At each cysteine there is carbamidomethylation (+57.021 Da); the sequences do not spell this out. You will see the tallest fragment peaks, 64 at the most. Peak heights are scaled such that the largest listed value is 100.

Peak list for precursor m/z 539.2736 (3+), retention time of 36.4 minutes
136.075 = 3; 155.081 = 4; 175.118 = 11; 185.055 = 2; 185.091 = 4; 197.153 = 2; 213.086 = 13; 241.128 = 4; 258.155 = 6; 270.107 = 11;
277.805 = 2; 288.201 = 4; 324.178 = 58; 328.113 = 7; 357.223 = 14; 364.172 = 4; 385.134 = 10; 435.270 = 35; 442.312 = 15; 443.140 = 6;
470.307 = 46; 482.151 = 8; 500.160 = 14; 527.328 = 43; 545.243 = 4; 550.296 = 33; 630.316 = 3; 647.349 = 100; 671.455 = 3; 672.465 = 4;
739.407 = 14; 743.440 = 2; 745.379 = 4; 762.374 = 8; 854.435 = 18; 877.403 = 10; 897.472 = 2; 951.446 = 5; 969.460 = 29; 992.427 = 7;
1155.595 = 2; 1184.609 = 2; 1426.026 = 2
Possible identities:
1) TRVIGPDDDPDFLR: 99%
Molecular formula: C70H110N20O24; Cleavages seen: 12 of 13; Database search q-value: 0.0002; Protein: Uncharacterized protein (MSMEG_0976, A0QR40); Position in protein: 30-43
Fragment annotation: 155.08 GP internal, 175.12 y1, 185.09 PD-CO internal, 213.09 PD internal, 241.13 b2-NH3, 258.16 b2, 270.11 GPD internal, 288.20 y2, 324.18 y5 2+, 328.11 PDD internal, 357.22 b3, 385.13 GPDD internal, 435.27 y3, 442.31 a4, 443.14 PDDD internal, 470.31 b4, 527.33 b5, 545.24 y9 2+, 550.30 y4, 630.32 y5-NH3, 647.35 y5, 739.41 b7, 762.37 y6, 854.44 b8, 877.40 y7, 951.45 b9-H2O, 969.46 b9, 992.43 y8

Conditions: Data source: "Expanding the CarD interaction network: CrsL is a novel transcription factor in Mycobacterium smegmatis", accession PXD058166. This one is from Mycolicibacterium smegmatis. The sample: material: cells; genotype: wild type (untagged); time: stationary phase (24 h); medium: Middlebrook 7H9 with 0.2% glycerol and 0.05% Tween 80; extract: anti-FLAG immunoprecipitation eluate. For digestion, trypsin was used. Instrument: Orbitrap Fusion Lumos (fragmentation by HCD).